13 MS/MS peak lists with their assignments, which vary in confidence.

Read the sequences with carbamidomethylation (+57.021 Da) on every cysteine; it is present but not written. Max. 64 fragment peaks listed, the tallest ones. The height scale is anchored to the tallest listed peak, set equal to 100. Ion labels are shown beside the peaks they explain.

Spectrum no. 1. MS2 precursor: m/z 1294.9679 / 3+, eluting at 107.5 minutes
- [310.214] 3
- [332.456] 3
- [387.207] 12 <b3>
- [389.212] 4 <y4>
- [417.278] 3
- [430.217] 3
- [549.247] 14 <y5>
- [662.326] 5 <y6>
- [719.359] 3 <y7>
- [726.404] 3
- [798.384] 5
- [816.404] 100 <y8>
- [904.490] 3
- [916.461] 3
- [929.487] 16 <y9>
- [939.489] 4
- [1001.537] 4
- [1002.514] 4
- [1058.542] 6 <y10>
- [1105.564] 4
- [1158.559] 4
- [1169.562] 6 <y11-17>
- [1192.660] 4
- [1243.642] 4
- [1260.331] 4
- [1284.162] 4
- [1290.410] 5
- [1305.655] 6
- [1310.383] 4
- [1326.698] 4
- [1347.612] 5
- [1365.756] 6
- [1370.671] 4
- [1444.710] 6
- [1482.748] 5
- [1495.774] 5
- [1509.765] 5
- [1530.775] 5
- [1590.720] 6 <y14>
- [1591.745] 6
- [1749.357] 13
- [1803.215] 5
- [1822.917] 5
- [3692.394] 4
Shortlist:
#1 ILCPGGEGFRPNPITVILEDIDECQELPGLCQGGK picked at isotope +1	0.80
#2 ILCPGGEGFRPN[Deamidated]PITVILEDIDECQELPGLCQGGK	0.05

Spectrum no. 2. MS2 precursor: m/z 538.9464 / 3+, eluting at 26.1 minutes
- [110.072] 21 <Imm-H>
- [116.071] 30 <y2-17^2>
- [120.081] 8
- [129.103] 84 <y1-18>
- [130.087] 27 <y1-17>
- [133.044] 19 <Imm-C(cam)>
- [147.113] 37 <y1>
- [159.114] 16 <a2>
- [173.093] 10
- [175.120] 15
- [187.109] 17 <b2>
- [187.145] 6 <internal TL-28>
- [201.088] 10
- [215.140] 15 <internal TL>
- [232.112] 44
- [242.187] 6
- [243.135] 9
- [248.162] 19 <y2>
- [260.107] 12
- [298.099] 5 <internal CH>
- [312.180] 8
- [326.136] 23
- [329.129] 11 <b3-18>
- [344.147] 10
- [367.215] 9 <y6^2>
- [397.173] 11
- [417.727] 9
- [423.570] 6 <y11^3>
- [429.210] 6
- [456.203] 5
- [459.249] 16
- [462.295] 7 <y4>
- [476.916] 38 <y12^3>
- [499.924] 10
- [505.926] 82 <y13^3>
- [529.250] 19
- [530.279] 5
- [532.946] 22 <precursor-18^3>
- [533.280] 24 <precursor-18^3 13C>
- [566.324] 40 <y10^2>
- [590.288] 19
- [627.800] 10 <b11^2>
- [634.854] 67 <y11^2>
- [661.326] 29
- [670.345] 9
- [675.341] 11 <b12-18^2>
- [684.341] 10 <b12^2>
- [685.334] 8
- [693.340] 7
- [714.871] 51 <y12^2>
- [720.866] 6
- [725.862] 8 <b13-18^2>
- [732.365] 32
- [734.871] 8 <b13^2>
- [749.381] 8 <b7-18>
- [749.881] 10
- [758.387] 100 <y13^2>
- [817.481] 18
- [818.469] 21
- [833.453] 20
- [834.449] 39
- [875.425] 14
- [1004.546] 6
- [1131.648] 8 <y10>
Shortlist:
#1 VSCHGLLDRDTLTK	0.99
Modified residues: only the fixed ones
Monoisotopic mass: 1613.8195 Da
Mass error: -1.3 ppm

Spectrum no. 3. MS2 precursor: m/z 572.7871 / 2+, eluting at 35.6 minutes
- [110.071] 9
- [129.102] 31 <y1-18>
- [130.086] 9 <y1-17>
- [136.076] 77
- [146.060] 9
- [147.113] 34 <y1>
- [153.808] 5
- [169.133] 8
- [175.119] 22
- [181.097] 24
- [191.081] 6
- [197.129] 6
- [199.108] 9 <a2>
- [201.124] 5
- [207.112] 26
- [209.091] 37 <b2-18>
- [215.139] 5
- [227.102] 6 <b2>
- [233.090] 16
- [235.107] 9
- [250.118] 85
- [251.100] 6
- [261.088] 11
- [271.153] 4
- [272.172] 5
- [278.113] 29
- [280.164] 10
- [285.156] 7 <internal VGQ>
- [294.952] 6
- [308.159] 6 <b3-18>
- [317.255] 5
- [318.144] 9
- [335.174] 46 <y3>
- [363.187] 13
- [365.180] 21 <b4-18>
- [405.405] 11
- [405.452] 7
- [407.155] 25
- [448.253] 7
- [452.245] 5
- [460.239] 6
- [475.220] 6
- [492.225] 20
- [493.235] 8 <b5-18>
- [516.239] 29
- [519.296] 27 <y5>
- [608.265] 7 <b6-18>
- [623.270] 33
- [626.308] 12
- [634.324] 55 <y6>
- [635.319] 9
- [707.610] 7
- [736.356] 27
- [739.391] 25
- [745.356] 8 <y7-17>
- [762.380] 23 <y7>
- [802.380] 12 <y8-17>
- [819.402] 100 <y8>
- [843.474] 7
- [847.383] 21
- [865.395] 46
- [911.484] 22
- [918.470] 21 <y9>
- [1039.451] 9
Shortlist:
#1 EPVGQDALGMK	0.99
Modified residues: none
Monoisotopic mass: 1143.5594 Da
Mass error: +0.2 ppm

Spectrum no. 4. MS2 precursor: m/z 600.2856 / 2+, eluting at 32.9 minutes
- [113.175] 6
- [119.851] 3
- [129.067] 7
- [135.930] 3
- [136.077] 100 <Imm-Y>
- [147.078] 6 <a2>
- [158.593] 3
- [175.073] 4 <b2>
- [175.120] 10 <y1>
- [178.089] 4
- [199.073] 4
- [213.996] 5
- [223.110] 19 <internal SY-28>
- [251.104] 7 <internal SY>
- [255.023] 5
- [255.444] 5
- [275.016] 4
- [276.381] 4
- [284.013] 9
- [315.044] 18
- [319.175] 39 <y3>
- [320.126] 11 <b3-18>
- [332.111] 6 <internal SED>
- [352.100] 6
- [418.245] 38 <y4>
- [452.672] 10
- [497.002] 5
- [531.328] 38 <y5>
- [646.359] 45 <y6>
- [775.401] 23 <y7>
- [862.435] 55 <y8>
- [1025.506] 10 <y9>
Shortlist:
#1 SSYSEDIVGSR	0.99
Modified residues: none
Monoisotopic mass: 1198.5466 Da
Mass error: +8.4 ppm

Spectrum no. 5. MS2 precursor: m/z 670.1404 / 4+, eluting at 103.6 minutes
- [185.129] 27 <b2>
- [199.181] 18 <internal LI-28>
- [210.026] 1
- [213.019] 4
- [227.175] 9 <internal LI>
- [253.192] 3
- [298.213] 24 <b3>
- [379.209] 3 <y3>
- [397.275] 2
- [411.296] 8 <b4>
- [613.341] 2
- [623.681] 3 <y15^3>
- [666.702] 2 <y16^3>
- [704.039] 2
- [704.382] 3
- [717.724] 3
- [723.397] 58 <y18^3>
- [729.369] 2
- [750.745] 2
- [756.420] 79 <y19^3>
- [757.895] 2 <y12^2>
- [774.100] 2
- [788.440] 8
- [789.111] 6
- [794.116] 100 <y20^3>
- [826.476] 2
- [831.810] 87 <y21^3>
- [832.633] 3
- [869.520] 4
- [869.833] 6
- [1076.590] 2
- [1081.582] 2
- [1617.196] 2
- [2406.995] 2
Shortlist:
#1 ALILVGLERVVNLERLMHLEFGR	0.90
Modified residues: none
Monoisotopic mass: 2676.5261 Da
Mass error: +2.4 ppm

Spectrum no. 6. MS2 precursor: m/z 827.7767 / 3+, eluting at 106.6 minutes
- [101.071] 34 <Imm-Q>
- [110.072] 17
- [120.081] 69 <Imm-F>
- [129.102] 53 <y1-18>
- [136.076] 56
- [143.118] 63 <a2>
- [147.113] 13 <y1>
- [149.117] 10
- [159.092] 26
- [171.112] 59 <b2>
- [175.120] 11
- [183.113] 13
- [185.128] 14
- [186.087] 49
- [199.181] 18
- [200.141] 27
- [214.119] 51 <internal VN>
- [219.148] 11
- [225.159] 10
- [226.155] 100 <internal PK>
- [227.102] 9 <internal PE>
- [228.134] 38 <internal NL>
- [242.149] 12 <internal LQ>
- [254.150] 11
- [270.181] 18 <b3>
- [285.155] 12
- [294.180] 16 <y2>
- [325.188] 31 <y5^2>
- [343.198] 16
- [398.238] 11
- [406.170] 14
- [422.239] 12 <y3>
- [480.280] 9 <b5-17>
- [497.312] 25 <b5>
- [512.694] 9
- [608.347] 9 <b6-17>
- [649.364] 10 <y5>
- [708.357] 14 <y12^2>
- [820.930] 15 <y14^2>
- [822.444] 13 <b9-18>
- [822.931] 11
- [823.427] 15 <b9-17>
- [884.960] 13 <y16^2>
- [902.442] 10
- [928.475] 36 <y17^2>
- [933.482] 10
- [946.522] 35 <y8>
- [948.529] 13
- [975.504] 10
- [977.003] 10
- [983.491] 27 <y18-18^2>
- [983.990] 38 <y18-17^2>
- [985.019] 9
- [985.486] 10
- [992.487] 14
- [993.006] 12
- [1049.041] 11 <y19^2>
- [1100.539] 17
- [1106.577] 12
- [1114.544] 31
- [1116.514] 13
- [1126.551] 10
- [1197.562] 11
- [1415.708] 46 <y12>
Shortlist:
#1 GLVNLQSGAPKPEENPSLNIQFK picked at isotope +1	0.90
Modified residues: none
Monoisotopic mass: 2479.3071 Da

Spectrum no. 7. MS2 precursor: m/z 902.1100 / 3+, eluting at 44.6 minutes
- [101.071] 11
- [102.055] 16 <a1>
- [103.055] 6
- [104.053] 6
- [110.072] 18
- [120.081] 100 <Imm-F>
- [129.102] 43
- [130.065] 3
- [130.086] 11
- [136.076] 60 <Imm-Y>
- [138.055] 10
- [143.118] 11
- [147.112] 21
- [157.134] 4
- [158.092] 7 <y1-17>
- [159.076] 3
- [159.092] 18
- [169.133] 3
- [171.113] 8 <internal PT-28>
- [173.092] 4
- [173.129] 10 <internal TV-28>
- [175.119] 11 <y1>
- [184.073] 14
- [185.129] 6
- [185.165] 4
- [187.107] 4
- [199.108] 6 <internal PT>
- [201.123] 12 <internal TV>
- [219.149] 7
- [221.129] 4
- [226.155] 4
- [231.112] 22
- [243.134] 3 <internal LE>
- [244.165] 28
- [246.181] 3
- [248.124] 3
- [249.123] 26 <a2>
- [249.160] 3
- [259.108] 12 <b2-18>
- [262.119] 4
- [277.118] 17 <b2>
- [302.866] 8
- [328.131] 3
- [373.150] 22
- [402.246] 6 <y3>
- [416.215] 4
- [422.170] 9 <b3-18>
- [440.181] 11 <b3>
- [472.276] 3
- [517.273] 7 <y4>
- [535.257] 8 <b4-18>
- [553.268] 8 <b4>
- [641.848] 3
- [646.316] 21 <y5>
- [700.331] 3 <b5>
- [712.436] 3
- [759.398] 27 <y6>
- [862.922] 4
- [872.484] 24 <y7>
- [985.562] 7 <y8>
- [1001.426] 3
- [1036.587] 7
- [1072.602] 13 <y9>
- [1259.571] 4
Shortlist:
#1 EFYLFPTVFDENESLLLEDNIR picked at isotope +1	0.80
#2 EFYLFPTVFDEN[Deamidated]ESLLLEDNIR	0.10
Either deamidation, or the instrument picked a heavier isotope.

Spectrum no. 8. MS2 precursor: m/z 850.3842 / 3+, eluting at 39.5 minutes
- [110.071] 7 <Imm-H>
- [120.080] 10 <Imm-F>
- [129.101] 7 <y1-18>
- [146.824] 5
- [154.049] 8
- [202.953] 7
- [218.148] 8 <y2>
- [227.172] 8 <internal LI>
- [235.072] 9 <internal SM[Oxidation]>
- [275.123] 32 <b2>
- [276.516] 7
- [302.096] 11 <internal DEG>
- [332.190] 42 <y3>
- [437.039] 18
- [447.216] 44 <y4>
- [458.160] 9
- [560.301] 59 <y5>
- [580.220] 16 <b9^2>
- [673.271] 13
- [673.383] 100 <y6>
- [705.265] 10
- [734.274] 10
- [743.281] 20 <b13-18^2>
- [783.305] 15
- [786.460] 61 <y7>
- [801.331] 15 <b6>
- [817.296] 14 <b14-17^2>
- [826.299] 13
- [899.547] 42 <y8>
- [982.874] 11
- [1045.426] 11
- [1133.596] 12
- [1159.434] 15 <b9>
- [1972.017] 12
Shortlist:
#1 HHYESFQDDEGASM[Oxidation]LILLDNAK	0.90
Modified residues: oxidation on M14
Monoisotopic mass: 2548.1540 Da
Mass error: -9.1 ppm

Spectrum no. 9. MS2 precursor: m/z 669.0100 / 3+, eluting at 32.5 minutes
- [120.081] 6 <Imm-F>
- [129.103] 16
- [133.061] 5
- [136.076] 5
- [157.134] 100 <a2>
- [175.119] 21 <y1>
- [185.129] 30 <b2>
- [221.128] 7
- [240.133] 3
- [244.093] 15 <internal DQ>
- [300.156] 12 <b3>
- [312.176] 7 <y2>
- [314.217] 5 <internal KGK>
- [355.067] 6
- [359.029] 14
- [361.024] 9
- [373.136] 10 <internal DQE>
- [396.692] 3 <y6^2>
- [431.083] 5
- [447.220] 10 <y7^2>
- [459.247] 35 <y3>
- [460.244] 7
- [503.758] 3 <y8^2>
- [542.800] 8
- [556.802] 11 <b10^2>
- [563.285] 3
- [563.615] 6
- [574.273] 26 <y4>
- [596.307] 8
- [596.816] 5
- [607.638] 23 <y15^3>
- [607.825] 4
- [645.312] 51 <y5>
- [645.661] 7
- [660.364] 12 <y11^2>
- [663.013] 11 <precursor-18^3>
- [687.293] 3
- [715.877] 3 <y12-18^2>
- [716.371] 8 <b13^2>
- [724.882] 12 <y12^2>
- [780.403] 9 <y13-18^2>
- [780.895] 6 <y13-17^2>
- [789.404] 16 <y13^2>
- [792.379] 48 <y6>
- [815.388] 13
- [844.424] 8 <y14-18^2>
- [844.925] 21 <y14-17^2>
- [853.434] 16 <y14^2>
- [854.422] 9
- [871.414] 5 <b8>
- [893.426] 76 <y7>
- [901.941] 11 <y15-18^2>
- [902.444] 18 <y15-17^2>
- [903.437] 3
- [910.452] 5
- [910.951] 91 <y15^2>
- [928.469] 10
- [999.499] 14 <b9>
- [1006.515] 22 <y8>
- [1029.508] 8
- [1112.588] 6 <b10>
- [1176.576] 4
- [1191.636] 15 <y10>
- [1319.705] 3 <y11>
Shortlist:
#1 AIDQEEKGKITFADFHR	0.99
Modified residues: none
Monoisotopic mass: 2004.0065 Da
Mass error: +0.8 ppm

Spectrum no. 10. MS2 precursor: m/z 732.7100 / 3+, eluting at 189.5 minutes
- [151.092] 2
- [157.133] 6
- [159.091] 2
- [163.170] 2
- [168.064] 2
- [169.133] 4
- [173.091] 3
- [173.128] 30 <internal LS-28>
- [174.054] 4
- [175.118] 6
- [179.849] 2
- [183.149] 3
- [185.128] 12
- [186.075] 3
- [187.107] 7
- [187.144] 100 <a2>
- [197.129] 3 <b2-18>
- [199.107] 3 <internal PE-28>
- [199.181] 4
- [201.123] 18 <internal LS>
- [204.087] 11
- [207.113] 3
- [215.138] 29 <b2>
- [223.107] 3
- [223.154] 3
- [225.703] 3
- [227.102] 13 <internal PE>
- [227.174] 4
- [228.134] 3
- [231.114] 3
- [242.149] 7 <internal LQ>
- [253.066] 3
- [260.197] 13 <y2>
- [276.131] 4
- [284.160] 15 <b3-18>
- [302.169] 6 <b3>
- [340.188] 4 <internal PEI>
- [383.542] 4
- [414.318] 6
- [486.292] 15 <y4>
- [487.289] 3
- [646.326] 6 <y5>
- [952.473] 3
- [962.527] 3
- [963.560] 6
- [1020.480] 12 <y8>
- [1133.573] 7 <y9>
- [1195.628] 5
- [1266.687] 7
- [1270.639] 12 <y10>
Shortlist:
#1 TLSLQFVHHICITCPEIK	0.90
Modified residues: only the fixed ones
Monoisotopic mass: 2195.1231 Da
Mass error: -6.8 ppm

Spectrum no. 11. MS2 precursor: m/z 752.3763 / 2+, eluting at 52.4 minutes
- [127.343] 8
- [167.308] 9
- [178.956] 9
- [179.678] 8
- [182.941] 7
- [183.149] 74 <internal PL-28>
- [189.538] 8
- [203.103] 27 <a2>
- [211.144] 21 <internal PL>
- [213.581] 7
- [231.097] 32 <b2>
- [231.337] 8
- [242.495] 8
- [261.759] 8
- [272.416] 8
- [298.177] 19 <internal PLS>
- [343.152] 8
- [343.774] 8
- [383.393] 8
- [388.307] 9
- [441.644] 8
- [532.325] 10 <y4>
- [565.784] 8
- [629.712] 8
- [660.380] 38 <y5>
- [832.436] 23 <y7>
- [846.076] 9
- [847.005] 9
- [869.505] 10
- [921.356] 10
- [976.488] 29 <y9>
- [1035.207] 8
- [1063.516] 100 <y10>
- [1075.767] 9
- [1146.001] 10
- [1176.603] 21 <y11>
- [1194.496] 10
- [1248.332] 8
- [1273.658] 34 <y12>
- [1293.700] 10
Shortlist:
#1 TEPLSGSGDQPLFR	0.99
Modified residues: none
Monoisotopic mass: 1502.7365 Da
Mass error: +1.0 ppm

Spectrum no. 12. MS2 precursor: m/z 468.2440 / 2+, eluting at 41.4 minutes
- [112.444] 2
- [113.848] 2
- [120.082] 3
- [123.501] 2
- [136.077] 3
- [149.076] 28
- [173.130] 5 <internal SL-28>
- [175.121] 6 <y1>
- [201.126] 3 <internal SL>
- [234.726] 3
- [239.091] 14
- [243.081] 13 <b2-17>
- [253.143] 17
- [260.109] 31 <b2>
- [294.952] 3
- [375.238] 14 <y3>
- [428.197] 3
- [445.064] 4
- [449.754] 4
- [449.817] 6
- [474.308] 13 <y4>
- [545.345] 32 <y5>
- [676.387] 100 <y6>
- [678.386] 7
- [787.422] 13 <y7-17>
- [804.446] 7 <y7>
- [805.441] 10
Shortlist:
#1 MQMAVSLR	0.99
Modified residues: none
Monoisotopic mass: 934.4728 Da
Mass error: +0.6 ppm

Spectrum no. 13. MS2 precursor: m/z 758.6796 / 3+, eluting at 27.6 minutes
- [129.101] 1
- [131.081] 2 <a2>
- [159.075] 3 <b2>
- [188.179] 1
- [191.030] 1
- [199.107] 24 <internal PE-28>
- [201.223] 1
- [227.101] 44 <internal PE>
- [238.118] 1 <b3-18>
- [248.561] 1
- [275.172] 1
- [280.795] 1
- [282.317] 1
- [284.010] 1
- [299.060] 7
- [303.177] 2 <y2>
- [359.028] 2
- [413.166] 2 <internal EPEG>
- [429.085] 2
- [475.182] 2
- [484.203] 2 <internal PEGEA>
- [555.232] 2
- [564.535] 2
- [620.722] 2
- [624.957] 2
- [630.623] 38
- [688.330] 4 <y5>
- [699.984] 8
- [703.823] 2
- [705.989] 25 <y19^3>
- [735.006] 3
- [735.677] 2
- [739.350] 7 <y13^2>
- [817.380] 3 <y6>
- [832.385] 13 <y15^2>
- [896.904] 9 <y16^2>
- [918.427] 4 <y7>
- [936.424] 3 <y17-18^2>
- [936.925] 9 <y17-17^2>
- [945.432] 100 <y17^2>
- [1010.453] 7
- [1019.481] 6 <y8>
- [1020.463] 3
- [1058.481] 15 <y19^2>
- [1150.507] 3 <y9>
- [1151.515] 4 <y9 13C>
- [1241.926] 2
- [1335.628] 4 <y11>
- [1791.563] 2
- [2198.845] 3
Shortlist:
#1 ASPEPEGEAAGKMTTEEQQQR	0.99
Modified residues: none
Monoisotopic mass: 2273.0230 Da
Mass error: -2.7 ppm

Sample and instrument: This sample is of Homo sapiens origin. Proteins were subjected to digestion with trypsin. Fragmentation used: HCD.